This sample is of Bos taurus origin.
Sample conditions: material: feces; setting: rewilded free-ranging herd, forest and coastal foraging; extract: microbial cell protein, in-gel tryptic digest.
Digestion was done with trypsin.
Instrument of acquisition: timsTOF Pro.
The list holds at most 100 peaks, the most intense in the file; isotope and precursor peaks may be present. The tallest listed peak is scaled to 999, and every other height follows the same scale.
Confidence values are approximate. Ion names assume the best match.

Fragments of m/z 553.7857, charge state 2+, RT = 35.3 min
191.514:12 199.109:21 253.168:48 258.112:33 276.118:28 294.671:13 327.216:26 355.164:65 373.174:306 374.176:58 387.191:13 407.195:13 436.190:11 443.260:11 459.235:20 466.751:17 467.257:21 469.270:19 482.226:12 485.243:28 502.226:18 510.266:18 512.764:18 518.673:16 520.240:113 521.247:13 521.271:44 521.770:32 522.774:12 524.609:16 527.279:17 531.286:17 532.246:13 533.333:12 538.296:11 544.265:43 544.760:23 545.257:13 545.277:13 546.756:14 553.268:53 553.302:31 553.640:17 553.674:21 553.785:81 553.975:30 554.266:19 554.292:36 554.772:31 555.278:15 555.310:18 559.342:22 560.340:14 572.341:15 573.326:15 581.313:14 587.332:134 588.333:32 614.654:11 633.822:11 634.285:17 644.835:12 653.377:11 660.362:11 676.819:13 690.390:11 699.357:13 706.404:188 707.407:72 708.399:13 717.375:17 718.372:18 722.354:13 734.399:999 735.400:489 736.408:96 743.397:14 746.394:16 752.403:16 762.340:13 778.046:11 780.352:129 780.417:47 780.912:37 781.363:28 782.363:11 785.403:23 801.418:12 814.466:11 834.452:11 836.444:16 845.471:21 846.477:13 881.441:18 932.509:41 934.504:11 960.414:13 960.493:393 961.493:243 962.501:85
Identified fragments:
258.112 y2-H2O
276.118 y2
327.216 b2
355.164 y3-H2O
373.174 y3
374.176 y3 iso1
502.226 y4-H2O
520.240 y4
521.247 y4 iso1
545.277 precursor-NH3^2+
553.785 precursor^2+
587.332 b4
588.333 b4 iso1
634.285 internal-PYFPE
706.404 a5
707.407 a5 iso1
717.375 b5-NH3
734.399 b5
735.400 b5 iso1
736.408 b5 iso2
762.340 y6-H2O
780.352 y6
960.493 b7
961.493 b7 iso1
962.501 b7 iso2
What it could be:
* (cam)-IRPYFPEQ (70%)